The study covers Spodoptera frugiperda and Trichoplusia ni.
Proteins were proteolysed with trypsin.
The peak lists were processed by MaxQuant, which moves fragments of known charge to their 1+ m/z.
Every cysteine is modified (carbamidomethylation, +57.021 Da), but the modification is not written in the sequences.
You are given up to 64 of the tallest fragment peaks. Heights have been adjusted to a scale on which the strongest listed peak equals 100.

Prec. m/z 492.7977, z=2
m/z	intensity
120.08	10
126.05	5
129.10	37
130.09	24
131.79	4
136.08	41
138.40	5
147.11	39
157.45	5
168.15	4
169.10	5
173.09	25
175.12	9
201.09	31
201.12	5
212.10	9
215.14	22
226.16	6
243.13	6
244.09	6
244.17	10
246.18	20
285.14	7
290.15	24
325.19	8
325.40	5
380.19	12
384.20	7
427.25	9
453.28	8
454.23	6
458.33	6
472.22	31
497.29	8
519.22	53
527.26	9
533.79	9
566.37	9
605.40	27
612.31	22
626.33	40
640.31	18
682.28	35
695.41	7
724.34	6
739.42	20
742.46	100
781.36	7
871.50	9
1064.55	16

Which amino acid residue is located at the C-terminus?
Lysine, K.

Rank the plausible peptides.
LEHFVLVK (confidence 0.99)

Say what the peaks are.
  120.08 imm(F)
  129.10 y1-H2O
  130.09 y1-NH3
  147.11 y1
  215.14 a2
  243.13 b2
  246.18 y2
  285.14 internal-HF
  380.19 b3
  427.25 y7-H2O++
  458.33 y4
  497.29 internal-HFVL
  527.26 b4
  605.40 y5
  626.33 b5
  739.42 b6
  742.46 y6
  871.50 y7